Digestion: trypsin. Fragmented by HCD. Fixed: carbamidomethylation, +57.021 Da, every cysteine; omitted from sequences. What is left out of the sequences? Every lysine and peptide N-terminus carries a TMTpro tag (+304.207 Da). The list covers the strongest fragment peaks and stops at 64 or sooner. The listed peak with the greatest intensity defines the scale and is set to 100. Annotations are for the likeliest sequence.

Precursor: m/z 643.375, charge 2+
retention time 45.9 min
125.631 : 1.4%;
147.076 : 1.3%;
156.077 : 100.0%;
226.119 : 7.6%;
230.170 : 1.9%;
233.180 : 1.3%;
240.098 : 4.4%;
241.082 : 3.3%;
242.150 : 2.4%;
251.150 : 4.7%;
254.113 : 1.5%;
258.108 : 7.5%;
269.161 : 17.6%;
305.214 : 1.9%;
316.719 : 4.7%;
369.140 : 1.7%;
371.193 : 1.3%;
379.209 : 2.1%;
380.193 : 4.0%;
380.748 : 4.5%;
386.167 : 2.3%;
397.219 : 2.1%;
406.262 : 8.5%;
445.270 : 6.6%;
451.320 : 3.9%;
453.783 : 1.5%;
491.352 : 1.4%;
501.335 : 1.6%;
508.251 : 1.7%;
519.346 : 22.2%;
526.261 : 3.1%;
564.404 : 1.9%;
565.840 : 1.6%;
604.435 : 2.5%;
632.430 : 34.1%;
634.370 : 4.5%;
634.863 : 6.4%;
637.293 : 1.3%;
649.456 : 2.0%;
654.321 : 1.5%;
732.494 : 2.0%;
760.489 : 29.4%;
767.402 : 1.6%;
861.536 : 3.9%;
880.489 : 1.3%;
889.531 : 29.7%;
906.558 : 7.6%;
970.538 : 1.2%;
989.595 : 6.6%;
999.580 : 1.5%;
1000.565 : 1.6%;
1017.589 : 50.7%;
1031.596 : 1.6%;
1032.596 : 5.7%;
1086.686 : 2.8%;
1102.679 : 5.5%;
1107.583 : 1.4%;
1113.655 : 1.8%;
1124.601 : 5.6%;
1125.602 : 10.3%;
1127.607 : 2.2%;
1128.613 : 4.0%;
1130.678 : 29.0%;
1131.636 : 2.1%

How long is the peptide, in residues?
8 residues.

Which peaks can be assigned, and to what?
| m/z | ion |
|---|---|
| 156.077 | y1 |
| 269.161 | y2 |
| 397.219 | y3 |
| 526.261 | y4 |
| 654.321 | y5 |
| 767.402 | y6 |
| 880.489 | y7 |
| 406.262 | b1 |
| 519.346 | b2 |
| 632.430 | b3 |
| 760.489 | b4 |
| 889.531 | b5 |
| 1017.589 | b6 |
| 1130.678 | b7 |
| 251.150 | y2-H2O |
| 379.209 | y3-H2O |
| 380.193 | y3-NH3 |
| 508.251 | y4-H2O |
| 637.293 | y5-NH3 |
| 501.335 | b2-H2O |
| 999.580 | b6-H2O |
| 1000.565 | b6-NH3 |
| 1113.655 | b7-NH3 |
| 491.352 | a2 |
| 604.435 | a3 |
| 732.494 | a4 |
| 861.536 | a5 |
| 989.595 | a6 |
| 1102.679 | a7 |
| 634.370 | parent-H2O++ |
| 634.863 | parent-NH3++ |
| 240.098 | QE-H2O internal |
| 242.150 | LQ internal |
| 258.108 | QE internal |
| 371.193 | LQE internal |
| 386.167 | QEQ internal |
| 305.214 | whole tag |

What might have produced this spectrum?
  TLLQEQLH, confident

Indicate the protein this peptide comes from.
WD repeat-containing protein 11 (Wdr11, Q8K1X1), residues 884 to 891.